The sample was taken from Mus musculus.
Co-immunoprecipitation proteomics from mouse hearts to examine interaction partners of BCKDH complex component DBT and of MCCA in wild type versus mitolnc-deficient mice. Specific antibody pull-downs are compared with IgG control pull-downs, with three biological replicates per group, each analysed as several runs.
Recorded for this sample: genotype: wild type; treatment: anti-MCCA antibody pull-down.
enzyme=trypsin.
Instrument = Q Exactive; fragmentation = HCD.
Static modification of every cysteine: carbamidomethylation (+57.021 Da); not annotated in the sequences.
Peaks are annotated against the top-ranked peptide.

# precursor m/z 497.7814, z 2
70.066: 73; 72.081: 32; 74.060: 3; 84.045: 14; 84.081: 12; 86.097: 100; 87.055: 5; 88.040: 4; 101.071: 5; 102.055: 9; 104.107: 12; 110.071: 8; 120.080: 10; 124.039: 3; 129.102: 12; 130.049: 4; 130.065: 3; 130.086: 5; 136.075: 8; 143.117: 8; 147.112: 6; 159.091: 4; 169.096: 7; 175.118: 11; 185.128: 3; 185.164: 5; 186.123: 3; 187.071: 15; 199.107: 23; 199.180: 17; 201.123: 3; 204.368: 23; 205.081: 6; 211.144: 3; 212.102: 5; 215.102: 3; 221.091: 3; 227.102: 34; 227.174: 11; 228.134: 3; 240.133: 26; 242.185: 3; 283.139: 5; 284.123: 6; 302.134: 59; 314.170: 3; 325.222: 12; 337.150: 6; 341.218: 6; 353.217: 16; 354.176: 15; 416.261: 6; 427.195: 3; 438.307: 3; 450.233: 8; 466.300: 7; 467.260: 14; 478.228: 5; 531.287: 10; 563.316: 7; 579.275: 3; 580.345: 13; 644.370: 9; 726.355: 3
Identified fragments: 70.066 [immonium P], 84.045 [immonium E-H2O], 86.097 [immonium L/I], 87.055 [immonium N], 102.055 [immonium E], 169.096 [internal-PA], 185.128 [internal-AI], 187.071 [y2-H2O], 199.107 [internal-PE-CO], 199.180 [a2], 205.081 [y2], 211.144 [internal-IP], 212.102 [internal-NP], 227.102 [internal-PE], 227.174 [b2], 228.134 [internal-LN], 240.133 [internal-PAA], 283.139 [internal-NPA], 284.123 [y3-H2O], 302.134 [y3], 341.218 [b3], 353.217 [internal-PAAI], 354.176 [internal-NPAA], 563.316 [b6-NH3], 580.345 [b6]
Possible sequences:
1. ILNPAAIPEG (confidence 99%)
Elemental formula: C45H75N11O14; Theoretical neutral mass: 993.5495 Da; Precursor error: -1.3 ppm; Matched intensity: 63%; Cleavages seen: 5 of 9; Specificity: one end was not made by the enzyme; Order not fixed by the main ion series: P4-A6, E9-G10